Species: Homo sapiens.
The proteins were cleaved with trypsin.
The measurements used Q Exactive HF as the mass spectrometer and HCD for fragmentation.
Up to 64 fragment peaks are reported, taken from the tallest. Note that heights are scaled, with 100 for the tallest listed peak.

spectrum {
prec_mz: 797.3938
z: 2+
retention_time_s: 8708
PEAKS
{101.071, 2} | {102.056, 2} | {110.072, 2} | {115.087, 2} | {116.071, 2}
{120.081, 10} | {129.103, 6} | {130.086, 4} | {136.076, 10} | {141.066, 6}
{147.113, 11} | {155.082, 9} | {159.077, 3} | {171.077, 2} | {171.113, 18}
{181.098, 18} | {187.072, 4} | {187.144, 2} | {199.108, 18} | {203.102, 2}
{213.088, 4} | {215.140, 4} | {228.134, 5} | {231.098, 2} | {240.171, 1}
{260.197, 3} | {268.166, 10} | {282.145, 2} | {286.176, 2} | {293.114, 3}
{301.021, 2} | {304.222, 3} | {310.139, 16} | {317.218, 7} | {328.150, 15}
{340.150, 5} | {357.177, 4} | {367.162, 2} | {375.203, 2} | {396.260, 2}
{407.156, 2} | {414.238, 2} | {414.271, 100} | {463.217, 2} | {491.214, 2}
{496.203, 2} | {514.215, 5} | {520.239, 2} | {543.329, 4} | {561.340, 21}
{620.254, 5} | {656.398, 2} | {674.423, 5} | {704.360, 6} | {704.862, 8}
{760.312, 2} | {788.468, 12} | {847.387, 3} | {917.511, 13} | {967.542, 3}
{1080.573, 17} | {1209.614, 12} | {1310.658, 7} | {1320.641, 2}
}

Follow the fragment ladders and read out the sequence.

The uncharged mass of the precursor at m/z 797.3938 (2+) is 1592.773 Da.

Stepping through the y ions from the C-terminus, beginning from water plus a proton (19.018):
y1 147.113: +128.095 = K
y2 260.197: +113.084 = L/I
y3 317.218: +57.021 = G
y4 414.271: +97.053 = P
y5 561.340: +147.069 = F
y6 674.423: +113.083 = L/I
y7 788.468: +114.045 = N
y8 917.511: +129.043 = E
y9 1080.573: +163.062 = Y
y10 1209.614: +129.041 = E
y11 1310.658: +101.044 = T
Whole peptide (MH+) minus the last y ion: 283.12 = a gap, perhaps P + W

Series: b; read from: N-terminus; start: a proton (1.007):
b? 187.072: +186.065 = a gap, perhaps W, or A + D, or E + G
b? 514.215: +327.143 = a stretch of undetermined residues

Between the cleavages of b 187.072 and y 1310.658, by the precursor mass: 97.06 = P

These steps get as far as <gap 186.065>PTEYENLFPGLK, leaving the gaps open. Any L could be I.

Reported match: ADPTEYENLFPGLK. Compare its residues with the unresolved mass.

- AD: calculated 186.064, observed 186.065
The peptide's calculated mass is 1592.772 Da.

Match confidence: very strong, 99%
Peak labels: Imm-E (102.056), Imm-F (120.081), y1-H2O (129.103), y1-NH3 (130.086), Imm-Y (136.076), y1 (147.113), internal-PG (155.082), a2 (159.077), internal-GL (171.113), internal-PT-H2O (181.098), b2 (187.072), internal-PT (199.108), internal-TE-CO (203.102), internal-DP (213.088), internal-NL (228.134), internal-TE (231.098), y2 (260.197), internal-PGL (268.166), internal-EY (293.114), internal-PTE-H2O (310.139), y3 (317.218), internal-PTE (328.150), internal-ENL (357.177), b4-H2O (367.162), internal-NLF (375.203), y4-H2O (396.260), internal-YEN (407.156), y4 (414.271), internal-PTEY (491.214), b5-H2O (496.203), b5 (514.215), internal-YENL (520.239), y5 (561.340), internal-PTEYE (620.254), y6 (674.423), y12²⁺ (704.360), y12²⁺ 13C (704.862), y7 (788.468), y8 (917.511), y9 (1080.573), y10 (1209.614), y11 (1310.658)